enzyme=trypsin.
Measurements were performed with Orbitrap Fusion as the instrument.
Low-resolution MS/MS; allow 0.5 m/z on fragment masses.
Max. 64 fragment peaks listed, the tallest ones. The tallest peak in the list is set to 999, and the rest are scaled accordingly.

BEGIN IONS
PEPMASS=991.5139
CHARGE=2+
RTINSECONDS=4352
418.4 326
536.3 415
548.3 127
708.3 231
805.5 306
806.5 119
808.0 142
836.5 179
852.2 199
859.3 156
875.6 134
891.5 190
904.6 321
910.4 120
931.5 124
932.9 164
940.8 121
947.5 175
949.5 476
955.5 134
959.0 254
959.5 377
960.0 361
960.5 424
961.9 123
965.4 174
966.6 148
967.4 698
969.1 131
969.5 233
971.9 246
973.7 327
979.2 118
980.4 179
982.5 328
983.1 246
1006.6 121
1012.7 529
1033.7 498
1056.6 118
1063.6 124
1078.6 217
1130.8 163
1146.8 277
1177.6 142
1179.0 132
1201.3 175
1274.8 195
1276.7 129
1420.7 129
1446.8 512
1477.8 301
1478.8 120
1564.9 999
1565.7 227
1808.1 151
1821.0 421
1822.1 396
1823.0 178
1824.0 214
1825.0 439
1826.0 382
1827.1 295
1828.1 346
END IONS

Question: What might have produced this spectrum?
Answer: {"[TMTpro]-ISGGSVVELQGDEMTR": "high"}

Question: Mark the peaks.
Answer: 536.3 (y4+), 708.3 (y6+ +GD), 836.5 (y7+ +Q), 949.5 (y8+ +L), 1078.6 (y9+ +E), 1177.6 (y10+ +V), 1276.7 (y11+ +V), 1420.7 (y13+ +GS), 1477.8 (y14+ +G), 1564.9 (y15+ +S), 418.4 (b1+ +[TMTpro]-I), 805.5 (b6+), 904.6 (b7+ +V), 1033.7 (b8+ +E), 1146.8 (b9+ +L), 1274.8 (b10+ +Q), 1446.8 (b12+ +GD), 1808.1 (b15+ +EMT), 931.5 (y8-H2O+), 982.5 (p-H2O++), 806.5 (b6+ 13C), 1478.8 (y14+ 13C), 1565.7 (y15+ 13C)

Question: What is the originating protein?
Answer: Isocitrate dehydrogenase [NADP] (IDH1, F7GN57), residues 5 to 20; number of other genes with the same peptide: 1.

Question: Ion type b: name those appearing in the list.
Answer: b1, b6, b7, b8, b9, b10, b12 and b15.

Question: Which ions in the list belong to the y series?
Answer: y4, y6, y7, y8, y9, y10, y11, y13, y14 and y15.